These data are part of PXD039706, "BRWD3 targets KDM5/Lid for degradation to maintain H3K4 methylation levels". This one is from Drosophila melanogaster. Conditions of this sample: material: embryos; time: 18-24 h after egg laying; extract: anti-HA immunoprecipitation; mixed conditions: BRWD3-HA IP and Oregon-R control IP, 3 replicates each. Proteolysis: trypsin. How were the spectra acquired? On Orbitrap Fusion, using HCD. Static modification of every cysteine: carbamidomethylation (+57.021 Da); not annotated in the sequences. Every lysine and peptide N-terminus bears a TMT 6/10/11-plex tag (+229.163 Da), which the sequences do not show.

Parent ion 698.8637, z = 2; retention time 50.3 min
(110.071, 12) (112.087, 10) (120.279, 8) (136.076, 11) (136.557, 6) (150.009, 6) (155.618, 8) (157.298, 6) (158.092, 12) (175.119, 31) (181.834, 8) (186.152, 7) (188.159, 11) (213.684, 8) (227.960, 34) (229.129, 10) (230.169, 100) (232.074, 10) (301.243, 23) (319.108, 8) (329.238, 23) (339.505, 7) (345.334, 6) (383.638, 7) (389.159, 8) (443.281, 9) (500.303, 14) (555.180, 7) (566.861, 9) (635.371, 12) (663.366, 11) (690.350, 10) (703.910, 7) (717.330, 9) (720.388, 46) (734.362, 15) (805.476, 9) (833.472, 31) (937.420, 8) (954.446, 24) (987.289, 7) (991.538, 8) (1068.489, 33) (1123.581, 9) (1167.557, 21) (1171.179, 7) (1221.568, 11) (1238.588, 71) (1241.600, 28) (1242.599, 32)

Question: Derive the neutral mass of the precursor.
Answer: 1395.713 Da [(m/z − 1.00728) × 2].

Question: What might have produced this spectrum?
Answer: VNGYGLTGCAR
Conf.: very strong, 99%

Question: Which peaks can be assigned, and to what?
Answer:
| m/z | ion |
|---|---|
| 230.169 | cleaved tag |
| 720.388 | b5 |
| 1068.489 | y10 |
| 175.119 | y1 |
| 833.472 | b6 |
| 954.446 | y9 |
| 301.243 | a1 |
| 329.238 | b1 |
| 734.362 | y7 |
| 500.303 | b3 |
| 635.371 | a4 |
| 158.092 | y1-NH3 |
| 136.076 | Imm-Y |
| 663.366 | b4 |
| 690.350 | precursor-NH3^2 |
| 112.087 | Imm-R-NH3 |
| 229.129 | y2-NH3 |
| 232.074 | int. CA |
| 443.281 | b2 |
| 717.330 | y7-NH3 |
| 805.476 | a6 |
| 991.538 | b8 |
| 389.159 | y3-NH3 |
| 937.420 | y9-NH3 |
| 319.108 | int. TGC |